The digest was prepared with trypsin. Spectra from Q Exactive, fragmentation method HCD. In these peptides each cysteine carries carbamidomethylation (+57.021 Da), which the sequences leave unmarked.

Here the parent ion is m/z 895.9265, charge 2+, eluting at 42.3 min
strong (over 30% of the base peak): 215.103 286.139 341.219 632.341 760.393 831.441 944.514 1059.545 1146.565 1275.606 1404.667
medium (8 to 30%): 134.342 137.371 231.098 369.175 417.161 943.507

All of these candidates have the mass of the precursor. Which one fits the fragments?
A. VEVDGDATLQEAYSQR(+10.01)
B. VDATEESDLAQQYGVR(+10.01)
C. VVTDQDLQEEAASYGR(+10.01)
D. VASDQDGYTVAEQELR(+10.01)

B, that is, VDATEESDLAQQYGVR(+10.01). Match counts for b and y ions: 0 for A, 11 for B, 0 for C and 0 for D.

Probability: 99%
Labelled peaks: 215.103 [b_2]; 231.098 [TE internal]; 286.139 [b_3]; 341.219 [y_3]; 369.175 [b_4-H2O]; 417.161 [DATE internal]; 632.341 [y_5]; 760.393 [y_6]; 831.441 [y_7]; 944.514 [y_8]; 1059.545 [y_9]; 1146.565 [y_10]; 1275.606 [y_11]; 1404.667 [y_12]